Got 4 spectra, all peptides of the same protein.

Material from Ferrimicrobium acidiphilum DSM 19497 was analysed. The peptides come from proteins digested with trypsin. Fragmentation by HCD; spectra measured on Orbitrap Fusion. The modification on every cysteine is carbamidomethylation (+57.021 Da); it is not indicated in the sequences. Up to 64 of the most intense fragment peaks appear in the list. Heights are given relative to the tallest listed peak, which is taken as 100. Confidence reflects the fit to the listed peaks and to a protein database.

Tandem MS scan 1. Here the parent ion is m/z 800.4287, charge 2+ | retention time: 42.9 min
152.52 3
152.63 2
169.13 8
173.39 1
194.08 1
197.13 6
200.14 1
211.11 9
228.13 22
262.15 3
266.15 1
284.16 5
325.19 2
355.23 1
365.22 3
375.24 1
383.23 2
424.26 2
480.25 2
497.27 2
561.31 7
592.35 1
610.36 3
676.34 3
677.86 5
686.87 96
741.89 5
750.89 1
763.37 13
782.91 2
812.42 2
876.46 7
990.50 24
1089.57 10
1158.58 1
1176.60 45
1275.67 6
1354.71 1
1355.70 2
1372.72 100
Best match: VQPVSVNLSDWISR [0.99]
What each peak is: 169.13 int(PV-CO) | 197.13 int(PV) | 200.14 a2 | 211.11 b2-NH3 | 228.13 b2 | 262.15 y2 | 266.15 int(PVS-H2O) | 284.16 int(PVS) | 325.19 b3 | 375.24 y3 | 383.23 int(PVSV) | 424.26 b4 | 497.27 int(PVSVN) | 561.31 y4 | 592.35 b6-H2O | 610.36 b6 | 676.34 y5 | 677.86 y12-H2O++ | 686.87 y12++ | 741.89 y13-H2O++ | 750.89 y13++ | 763.37 y6 | 876.46 y7 | 990.50 y8 | 1089.57 y9 | 1176.60 y10 | 1275.67 y11 | 1354.71 y12-H2O | 1355.70 y12-NH3 | 1372.72 y12

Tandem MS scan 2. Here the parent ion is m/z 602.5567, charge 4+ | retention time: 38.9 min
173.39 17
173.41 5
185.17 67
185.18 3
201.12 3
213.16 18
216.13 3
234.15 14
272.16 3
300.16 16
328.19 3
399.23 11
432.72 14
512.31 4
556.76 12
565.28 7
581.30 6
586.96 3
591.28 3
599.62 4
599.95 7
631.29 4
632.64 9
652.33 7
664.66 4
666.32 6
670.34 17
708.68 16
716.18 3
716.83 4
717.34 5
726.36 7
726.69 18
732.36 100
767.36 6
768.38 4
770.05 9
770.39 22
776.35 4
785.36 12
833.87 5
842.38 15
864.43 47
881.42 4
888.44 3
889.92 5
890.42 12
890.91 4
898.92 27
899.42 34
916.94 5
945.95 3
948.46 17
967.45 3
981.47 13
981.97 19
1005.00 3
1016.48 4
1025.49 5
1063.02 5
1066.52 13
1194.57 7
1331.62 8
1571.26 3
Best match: VIADLVLNHTSDQHPWFAESK [0.99]
What each peak is: 185.17 a2 | 213.16 b2 | 216.13 y2-H2O | 234.15 y2 | 300.16 int(IAD) | 328.19 int(DLV) | 399.23 b4 | 432.72 y7++ | 512.31 b5 | 556.76 y9-NH3++ | 565.28 y9++ | 581.30 y5 | 599.62 y15+++ | 599.95 y15+++ M+1 | 631.29 int(PWFAE) | 632.64 y16+++ | 670.34 y17+++ | 708.68 y18+++ | 716.83 y12++ | 732.36 y19+++ | 770.05 y20+++ | 770.39 y20+++ M+1 | 776.35 y13-H2O++ | 785.36 y13++ | 833.87 y14-NH3++ | 842.38 y14++ | 864.43 y7 | 889.92 y15-H2O++ | 890.42 y15-NH3++ | 898.92 y15++ | 899.42 y15++ M+1 | 948.46 y16++ | 1005.00 y17++

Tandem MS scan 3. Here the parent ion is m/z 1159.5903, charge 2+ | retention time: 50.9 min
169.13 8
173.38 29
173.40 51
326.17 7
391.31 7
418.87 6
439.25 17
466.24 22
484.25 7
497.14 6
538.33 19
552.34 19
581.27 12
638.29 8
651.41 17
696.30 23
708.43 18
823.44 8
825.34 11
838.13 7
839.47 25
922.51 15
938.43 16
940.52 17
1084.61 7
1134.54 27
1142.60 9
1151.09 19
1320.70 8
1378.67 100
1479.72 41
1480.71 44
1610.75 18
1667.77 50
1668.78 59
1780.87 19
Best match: VPVELLGMTPFPVIEDDGAYR [0.99]
What each peak is: 169.13 a2 | 439.25 int(PVEL) | 466.24 y4 | 538.33 b5 | 552.34 int(PVELL) | 581.27 y5 | 651.41 b6 | 696.30 y6 | 708.43 b7 | 825.34 y7 | 839.47 b8 | 922.51 b9-H2O | 938.43 y8 | 940.52 b9 | 1134.54 y10 | 1151.09 precursor-NH3++ | 1378.67 y12 | 1479.72 y13 | 1480.71 y13 M+1 | 1610.75 y14 | 1667.77 y15 | 1668.78 y15 M+1 | 1780.87 y16

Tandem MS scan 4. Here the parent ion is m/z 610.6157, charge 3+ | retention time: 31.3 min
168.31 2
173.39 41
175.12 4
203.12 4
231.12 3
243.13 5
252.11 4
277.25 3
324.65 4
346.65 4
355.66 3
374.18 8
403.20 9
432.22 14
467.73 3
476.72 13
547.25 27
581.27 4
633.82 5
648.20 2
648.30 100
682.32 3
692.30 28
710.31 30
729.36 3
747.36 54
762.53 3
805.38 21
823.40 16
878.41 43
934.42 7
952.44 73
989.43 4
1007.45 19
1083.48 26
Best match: NHDELTLEMVTDQER [0.98]
What each peak is: 175.12 y1 | 203.12 int(MV-CO) | 231.12 int(MV) | 243.13 int(EL) | 252.11 b2 | 324.65 y5++ | 346.65 b6-H2O++ | 355.66 b6++ | 374.18 y6++ | 403.20 b7-H2O++ | 432.22 y3 | 476.72 b8++ | 547.25 y4 | 648.30 y5 | 682.32 a6 | 692.30 b6-H2O | 710.31 b6 | 729.36 y6-H2O | 747.36 y6 | 805.38 b7-H2O | 823.40 b7 | 878.41 y7 | 934.42 b8-H2O | 952.44 b8 | 989.43 y8-H2O | 1007.45 y8 | 1083.48 b9

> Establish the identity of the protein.
maltose alpha-D-glucosyltransferase (treS, A0A0D8FYM6).

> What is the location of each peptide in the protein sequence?
VIADLVLNHTSDQHPWFAESK (107-127), NHDELTLEMVTDQER (318-332), VQPVSVNLSDWISR (507-520), VPVELLGMTPFPVIEDDGAYR (521-541).

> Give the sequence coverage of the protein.
That is 71 of 557 residues, so 13%.